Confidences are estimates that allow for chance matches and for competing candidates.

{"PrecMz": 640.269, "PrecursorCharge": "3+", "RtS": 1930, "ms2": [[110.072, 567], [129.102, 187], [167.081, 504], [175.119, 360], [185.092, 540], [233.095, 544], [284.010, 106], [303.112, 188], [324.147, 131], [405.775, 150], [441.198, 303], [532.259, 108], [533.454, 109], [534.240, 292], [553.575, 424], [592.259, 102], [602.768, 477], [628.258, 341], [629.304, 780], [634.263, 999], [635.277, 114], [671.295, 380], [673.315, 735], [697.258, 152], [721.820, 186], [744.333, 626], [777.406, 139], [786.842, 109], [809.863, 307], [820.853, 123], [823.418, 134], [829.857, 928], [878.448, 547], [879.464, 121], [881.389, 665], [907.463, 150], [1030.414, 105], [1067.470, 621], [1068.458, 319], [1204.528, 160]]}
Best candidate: EMSETHHWHDYQYR
Certainty: 99%
Formula: C84H111N25O26S
Source protein: Protein SERAC1 (SERAC1, Q96JX3)
Location: 154-167
Taxon: Homo sapiens
Observed mass: 1917.785 Da
Identified fragments:
110.07: imm H
175.12: y1
233.10: a2
324.15: internal HW
441.20: y6^2
534.24: y7^2
553.58: y12^3
602.77: y8^2
629.30: y4
634.26: p-H2O^3
671.30: y9^2
697.26: b6-H2O
721.82: y10^2
744.33: y5
820.85: y12-H2O^2
829.86: y12^2
881.39: y6
1067.47: y7
1204.53: y8

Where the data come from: Organism of origin: Homo sapiens. The peptides result from digestion with trypsin. The peptide ions were fragmented by HCD.